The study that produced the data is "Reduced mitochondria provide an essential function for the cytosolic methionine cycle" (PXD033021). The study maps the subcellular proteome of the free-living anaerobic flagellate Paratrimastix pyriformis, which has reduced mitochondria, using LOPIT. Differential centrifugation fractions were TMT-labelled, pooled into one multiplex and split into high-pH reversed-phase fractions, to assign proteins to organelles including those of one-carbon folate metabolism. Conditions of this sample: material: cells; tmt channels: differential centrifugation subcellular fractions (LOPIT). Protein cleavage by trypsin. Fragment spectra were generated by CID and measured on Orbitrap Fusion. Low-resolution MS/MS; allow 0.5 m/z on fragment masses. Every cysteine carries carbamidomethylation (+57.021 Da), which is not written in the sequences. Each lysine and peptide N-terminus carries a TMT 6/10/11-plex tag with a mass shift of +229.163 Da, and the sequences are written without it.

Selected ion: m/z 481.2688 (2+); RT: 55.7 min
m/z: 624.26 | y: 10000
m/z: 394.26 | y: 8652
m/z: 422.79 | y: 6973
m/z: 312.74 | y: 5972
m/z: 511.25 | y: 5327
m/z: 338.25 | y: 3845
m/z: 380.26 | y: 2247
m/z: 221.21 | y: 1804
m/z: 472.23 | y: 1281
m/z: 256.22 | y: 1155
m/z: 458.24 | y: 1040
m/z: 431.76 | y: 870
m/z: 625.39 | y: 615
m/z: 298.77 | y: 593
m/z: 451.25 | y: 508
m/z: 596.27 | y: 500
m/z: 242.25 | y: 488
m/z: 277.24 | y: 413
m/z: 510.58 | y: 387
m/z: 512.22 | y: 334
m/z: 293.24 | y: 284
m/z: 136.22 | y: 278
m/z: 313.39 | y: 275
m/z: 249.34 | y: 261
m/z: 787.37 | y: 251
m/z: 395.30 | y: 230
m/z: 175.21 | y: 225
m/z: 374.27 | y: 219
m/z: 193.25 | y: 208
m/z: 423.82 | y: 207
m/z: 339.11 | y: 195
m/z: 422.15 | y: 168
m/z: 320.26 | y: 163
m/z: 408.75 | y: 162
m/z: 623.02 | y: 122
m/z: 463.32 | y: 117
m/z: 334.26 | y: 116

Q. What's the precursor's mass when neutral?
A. Neutral mass: 960.523 Da; formula: (m/z − 1.00728) × 2.

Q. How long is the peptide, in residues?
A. 7 residues in total.

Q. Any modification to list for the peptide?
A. The answer is no.

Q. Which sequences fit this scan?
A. GSHIYGV
Confidence in the match: almost certain, 99%
Alternative assignments: nothing close

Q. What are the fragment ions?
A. 175.21 y2; 312.74 b4^2; 338.25 y3 or y6^2; 374.27 b2; 394.26 b5^2; 422.79 b6^2; 451.25 y4; 472.23 parent-H2O^2; 511.25 b3; 512.22 b3 isotope; 596.27 a4; 624.26 b4; 625.39 b4 isotope; 787.37 b5